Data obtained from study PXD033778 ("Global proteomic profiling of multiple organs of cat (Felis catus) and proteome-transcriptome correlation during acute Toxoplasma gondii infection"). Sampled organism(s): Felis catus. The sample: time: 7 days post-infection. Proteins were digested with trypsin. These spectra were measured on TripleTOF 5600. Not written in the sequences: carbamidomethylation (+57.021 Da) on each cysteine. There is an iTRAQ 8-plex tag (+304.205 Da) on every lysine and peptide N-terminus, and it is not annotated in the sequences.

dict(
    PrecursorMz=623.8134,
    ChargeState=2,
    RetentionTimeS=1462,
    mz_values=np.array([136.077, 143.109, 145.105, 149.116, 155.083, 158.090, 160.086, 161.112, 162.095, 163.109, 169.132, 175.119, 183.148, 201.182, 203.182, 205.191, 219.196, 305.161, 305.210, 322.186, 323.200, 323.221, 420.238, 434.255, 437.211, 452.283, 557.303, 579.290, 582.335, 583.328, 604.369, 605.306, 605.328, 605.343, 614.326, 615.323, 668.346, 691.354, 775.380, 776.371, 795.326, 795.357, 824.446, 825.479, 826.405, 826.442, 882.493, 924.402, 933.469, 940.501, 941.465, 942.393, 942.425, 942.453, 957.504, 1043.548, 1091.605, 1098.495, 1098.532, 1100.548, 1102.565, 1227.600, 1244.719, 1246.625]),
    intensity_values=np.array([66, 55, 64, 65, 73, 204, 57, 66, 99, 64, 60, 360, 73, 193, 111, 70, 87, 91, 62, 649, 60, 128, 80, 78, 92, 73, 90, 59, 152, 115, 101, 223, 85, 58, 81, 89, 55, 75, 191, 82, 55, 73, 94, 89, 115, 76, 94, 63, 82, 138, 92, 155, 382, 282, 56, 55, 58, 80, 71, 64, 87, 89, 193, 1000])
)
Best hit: FSEEQFR [very likely]
PTMs: only the fixed ones
Chemical formula: C49[13C]7H83N14[15N]O17
Error: -14.0 ppm
Explained intensity: 33%
Cleavages seen: 4 of 6
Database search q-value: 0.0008
Protein's organism: Felis catus
Neutral mass: 1245.612 Da
Annotation: 158.09 = y1-NH3; 175.12 = y1; 305.16 = y2-NH3; 305.21 = intact tag; 322.19 = y2; 452.28 = b1; 579.29 = y4; 668.35 = b3; 795.36 = y6; 1246.63 = precursor